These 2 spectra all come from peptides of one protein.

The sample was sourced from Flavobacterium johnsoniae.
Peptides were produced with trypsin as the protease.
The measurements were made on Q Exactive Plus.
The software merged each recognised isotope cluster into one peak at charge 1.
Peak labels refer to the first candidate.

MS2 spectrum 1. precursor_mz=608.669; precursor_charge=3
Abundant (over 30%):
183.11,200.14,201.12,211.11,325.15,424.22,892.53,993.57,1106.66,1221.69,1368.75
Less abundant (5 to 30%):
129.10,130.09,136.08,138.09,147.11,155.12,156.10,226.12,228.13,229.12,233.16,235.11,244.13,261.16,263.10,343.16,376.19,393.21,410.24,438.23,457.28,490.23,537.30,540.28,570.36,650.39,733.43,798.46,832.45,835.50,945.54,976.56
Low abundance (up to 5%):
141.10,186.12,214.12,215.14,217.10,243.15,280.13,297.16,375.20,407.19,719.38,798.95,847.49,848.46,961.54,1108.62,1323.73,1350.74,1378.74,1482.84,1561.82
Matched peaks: 147.11 [y1+ +K] | 261.16 [y2+ +N] | 424.22 [y3+ +Y] | 537.30 [y4+ +I] | 650.39 [y5+ +L] | 835.50 [y6+ +K[Carbamidomethyl]] | 892.53 [y7+ +G] | 993.57 [y8+ +T] | 1106.66 [y9+ +I] | 1221.69 [y10+ +D] | 1368.75 [y11+ +F] | 229.12 [b2+ +EV] | 343.16 [b3+ +N] | 129.10 [y1-H2O+] | 130.09 [y1-NH3+] | 243.15 [y2-H2O+] | 244.13 [y2-NH3+] | 407.19 [y3-NH3+] | 1350.74 [y11-H2O+] | 211.11 [b2-H2O+] | 325.15 [b3-H2O+] | 438.23 [b4-H2O+] | 201.12 [a2+] | 186.12 [int VN-CO] | 200.14 [int NI-CO] | 214.12 [int VN] | 215.14 [int IT] | 228.13 [int NI] | 235.11 [int FD-CO] | 263.10 [int FD] | 375.20 [int NIF] | 376.19 [int IFD] | 490.23 [int NIFD] | 136.08 [imm. Y]
Call: EVNIFDITGK[Carbamidomethyl]LIYNK (90%)

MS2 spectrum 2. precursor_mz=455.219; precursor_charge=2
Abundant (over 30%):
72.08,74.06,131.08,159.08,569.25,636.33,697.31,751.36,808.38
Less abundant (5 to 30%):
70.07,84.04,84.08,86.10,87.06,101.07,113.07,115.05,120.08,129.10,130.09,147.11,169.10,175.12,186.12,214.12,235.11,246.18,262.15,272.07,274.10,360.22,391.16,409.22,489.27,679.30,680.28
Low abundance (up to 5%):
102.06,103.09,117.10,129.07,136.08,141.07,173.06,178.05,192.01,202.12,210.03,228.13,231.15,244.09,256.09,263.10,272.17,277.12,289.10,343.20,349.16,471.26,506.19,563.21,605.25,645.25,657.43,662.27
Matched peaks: 147.11 [y1+ +K] | 246.18 [y2+ +V] | 360.22 [y3+ +N] | 489.27 [y4+ +E] | 636.33 [y5+ +F] | 751.36 [y6+ +D] | 808.38 [y7+ +G] | 159.08 [b2+ +TG] | 274.10 [b3+ +D] | 129.10 [y1-H2O+] | 130.09 [y1-NH3+] | 343.20 [y3-NH3+] | 471.26 [y4-H2O+] | 141.07 [b2-H2O+] | 256.09 [b3-H2O+] | 74.06 [a1+] | 131.08 [a2+] | 173.06 [int GD] | 186.12 [int NV-CO] | 214.12 [int NV] | 235.11 [int DF-CO] | 244.09 [int EN] | 263.10 [int DF] | 277.12 [int FE] | 391.16 [int FEN] | 506.19 [int DFEN] | 72.08 [imm. V] | 84.04 [imm. E-H2O] | 84.08 [imm. K-NH3] | 87.06 [imm. N] | 102.06 [imm. E] | 120.08 [imm. F]
Call: TGDFENVK (99%)

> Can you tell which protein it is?
T9SS sorting signal type C domain-containing protein (SAMN05444388_1341, A0A1M5WDX0).

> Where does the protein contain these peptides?
TGDFENVK (379-386), EVNIFDITGKLIYNK (409-423).

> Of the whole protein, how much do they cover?
They cover 5% of the protein, 23 of its 458 residues.